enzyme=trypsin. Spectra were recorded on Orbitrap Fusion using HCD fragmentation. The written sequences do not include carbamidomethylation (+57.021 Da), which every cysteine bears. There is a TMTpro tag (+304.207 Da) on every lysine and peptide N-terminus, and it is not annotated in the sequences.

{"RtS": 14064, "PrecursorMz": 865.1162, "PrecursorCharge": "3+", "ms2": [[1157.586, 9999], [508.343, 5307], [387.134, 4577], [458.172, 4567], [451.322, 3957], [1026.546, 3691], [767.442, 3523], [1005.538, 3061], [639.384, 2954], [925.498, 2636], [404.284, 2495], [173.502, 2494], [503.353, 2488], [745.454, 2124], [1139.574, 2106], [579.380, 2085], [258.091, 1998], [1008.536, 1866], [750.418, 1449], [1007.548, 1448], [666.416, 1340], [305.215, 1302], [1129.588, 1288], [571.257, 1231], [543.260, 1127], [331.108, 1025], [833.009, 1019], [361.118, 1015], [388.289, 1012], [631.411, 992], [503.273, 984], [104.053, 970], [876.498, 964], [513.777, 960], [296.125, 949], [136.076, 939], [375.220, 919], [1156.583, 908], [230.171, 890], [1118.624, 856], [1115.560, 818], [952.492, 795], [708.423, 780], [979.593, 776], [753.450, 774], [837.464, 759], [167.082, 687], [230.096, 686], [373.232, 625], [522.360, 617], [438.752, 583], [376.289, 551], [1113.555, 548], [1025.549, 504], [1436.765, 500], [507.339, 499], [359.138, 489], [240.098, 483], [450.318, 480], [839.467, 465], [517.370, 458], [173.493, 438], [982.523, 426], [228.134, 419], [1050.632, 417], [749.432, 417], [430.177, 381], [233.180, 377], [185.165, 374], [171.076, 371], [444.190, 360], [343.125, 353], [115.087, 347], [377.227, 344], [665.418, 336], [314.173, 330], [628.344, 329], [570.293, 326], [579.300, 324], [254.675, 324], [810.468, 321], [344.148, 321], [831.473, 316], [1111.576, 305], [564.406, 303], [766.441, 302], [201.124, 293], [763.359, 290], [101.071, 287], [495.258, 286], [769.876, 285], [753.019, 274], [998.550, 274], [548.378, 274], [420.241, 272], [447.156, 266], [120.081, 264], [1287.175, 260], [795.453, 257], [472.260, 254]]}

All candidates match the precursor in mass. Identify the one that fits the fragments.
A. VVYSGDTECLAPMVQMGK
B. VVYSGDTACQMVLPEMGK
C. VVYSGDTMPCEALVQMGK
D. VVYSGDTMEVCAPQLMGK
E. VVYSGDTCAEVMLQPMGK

C: VVYSGDTMPCEALVQMGK. Match counts for b and y ions: 12 for A, 11 for B, 16 for C, 13 for D and 11 for E.

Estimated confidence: 0.99
Assignments: 101.07 -> imm. Q; 104.05 -> imm. M; 136.08 -> imm. Y; 228.13 -> internal-VQ; 230.10 -> internal-PC-28; 254.68 -> y2^2+; 258.09 -> internal-PC; 305.22 -> tag ion; 314.17 -> internal-EAL; 361.12 -> internal-CEA; 376.29 -> a1; 387.13 -> internal-PCE; 404.28 -> b1; 451.32 -> y1; 458.17 -> internal-PCEA; 472.26 -> internal-LVQM; 503.35 -> b2; 508.34 -> y2; 571.26 -> internal-PCEAL; 639.38 -> y3; 666.42 -> b3; 749.43 -> y4-18; 750.42 -> y4-17; 753.45 -> b4; 767.44 -> y4; 810.47 -> b5; 925.50 -> b6; 979.59 -> y6; 998.55 -> a7; 1008.54 -> b7-18; 1026.55 -> b7; 1050.63 -> y7; 1129.59 -> a8; 1139.57 -> b8-18; 1157.59 -> b8; 1436.77 -> y10